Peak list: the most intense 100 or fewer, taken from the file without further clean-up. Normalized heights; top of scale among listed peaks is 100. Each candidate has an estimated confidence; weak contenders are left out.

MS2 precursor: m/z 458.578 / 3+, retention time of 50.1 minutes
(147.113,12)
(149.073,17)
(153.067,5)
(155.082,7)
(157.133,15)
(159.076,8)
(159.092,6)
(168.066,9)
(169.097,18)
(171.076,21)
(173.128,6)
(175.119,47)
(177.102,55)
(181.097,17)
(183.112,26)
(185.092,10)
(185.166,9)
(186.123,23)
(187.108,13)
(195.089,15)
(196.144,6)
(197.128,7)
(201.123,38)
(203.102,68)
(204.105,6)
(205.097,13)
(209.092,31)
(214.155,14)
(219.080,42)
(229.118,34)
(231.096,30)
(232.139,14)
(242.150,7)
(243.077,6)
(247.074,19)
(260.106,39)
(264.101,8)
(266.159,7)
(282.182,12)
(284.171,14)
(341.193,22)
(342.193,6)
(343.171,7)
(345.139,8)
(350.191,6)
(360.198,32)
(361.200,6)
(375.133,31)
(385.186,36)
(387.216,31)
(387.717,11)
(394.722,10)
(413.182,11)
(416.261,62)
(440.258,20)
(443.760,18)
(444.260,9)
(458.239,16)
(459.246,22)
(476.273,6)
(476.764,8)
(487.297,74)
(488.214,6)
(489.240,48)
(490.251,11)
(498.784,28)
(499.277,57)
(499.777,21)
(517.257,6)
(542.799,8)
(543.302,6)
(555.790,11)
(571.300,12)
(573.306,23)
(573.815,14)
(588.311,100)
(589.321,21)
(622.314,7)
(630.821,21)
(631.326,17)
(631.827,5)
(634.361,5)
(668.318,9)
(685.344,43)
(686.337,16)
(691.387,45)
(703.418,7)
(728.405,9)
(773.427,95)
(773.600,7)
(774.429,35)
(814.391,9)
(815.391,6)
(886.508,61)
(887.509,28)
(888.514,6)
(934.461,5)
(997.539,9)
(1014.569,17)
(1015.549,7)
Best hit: LDMQIK(cam)VEQGR [0.90]
Elemental formula: C57H100N18O19S
Matched intensity: 42%
Bond coverage: 10 of 10
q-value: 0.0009
Protein's organism: Cupriavidus metallidurans
Measured neutral mass: 1372.712 Da
Annotated peaks: 175.119 y1, 232.139 y2, 360.198 y3, 489.240 y4, 588.311 y5, 773.427 y6, 387.216 y6++, 886.508 y7, 443.760 y7++, 1014.569 y8, 573.306 y9++, 630.821 y10++, 229.118 b2, 488.214 b4, 343.171 y3-NH3, 997.539 y8-NH3, 498.784 y8-H2O++, 499.277 y8-NH3++, 201.123 a2, 375.133 int(DMQ), 361.200 y3 M+1, 387.717 y6++ M+1, 444.260 y7++ M+1, 499.777 y8-NH3++ M+1, 631.326 y10++ M+1, 631.827 y10++ M+2, 774.429 y6 M+1, 887.509 y7 M+1, 888.514 y7 M+2

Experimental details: Sample: Cupriavidus metallidurans CH34. Sample details: medium: Tris-buffered mineral salt medium with sodium gluconate. enzyme=trypsin. Fragmentation by HCD; spectra measured on Orbitrap Exploris 480.